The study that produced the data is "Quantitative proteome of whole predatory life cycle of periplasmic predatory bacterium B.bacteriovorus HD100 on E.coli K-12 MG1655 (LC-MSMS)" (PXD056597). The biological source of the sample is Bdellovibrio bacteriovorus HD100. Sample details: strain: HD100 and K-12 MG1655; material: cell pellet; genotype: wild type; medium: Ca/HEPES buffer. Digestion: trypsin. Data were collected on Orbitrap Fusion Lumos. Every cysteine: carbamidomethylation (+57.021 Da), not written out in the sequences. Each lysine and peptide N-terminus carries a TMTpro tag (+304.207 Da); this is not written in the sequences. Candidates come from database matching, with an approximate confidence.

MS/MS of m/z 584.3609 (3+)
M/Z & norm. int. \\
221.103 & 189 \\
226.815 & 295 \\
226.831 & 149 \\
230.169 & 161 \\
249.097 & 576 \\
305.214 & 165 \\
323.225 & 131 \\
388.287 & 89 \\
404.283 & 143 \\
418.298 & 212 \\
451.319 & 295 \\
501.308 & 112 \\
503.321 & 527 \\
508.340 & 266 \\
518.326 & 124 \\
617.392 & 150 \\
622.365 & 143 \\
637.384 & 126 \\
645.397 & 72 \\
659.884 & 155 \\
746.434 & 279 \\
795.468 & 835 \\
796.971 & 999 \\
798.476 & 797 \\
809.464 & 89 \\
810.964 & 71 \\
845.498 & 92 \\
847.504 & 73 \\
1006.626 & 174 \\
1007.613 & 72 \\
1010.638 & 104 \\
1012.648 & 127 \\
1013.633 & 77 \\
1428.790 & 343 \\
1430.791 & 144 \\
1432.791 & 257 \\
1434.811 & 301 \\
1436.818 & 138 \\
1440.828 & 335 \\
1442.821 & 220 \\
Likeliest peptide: VNVEVRLEGK
Confidence in the match: near certain, 99%
Alternatives: none found
Modifications: only the fixed ones
Molecular formula: C65[13C]14H137N17[15N]4O22
Cleavages seen: 9 of 9
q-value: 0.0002
Protein match: Large ribosomal subunit protein bL25 (rplY, Q6MJR4)
Protein positions: 105-114
Protein's organism: Bdellovibrio bacteriovorus
Peak assignments: 305.21 [intact tag], 404.28 [b1], 451.32 [y1], 501.31 [b6²⁺], 503.32 [y6²⁺], 508.34 [y2], 518.33 [b2], 617.39 [b3], 622.37 [b8²⁺], 637.38 [y3], 746.43 [b4], 845.50 [b5]